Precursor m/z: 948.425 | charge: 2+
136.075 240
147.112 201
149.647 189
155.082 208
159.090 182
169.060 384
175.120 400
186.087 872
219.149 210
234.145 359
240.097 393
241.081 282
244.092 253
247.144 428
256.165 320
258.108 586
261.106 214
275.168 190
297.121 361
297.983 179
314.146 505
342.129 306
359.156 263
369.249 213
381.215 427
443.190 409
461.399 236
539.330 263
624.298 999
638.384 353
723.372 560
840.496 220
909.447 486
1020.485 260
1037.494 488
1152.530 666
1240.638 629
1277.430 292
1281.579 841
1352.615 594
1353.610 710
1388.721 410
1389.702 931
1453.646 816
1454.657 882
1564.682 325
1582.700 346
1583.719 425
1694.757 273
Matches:
#1 GQQETAEDQWVNEFSK (prob. 99%)
Modifications: none
Molecular formula: C81H118N22O31
Monoisotopic mass: 1894.8333 Da
Matched intensity: 64%
Bonds covered: 13 of 15
Observed mass: 1894.835 Da
Labelled peaks: 624.30 = y5 | 1454.66 = y12 M+1 | 186.09 = b2 | 1281.58 = y10 | 1453.65 = y12 | 1353.61 = y11 M+1 | 1152.53 = y9 | 1352.62 = y11 | 258.11 = int QE | 723.37 = y6 | 314.15 = b3 | 1037.49 = y8 | 909.45 = y7 | 381.22 = y3 | 443.19 = b4 | 240.10 = int QE-H2O | 169.06 = b2-NH3 | 297.12 = b3-NH3 | 234.15 = y2 | 1582.70 = y13 | 1564.68 = y13-H2O | 359.16 = int QET | 1020.49 = y8-NH3 | 244.09 = int DQ | 147.11 = y1 | 159.09 = immonium W

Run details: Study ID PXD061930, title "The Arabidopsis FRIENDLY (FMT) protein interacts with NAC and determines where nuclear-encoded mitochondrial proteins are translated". Biological source: Arabidopsis thaliana. Experimental condition: material: seedlings; time: 8 days growth, 6 h biotin labelling; medium: liquid medium; extract: streptavidin-purified biotinylated proteins, on-bead trypsin digest. Proteins were digested with trypsin. For these measurements the instrument was Q Exactive Plus.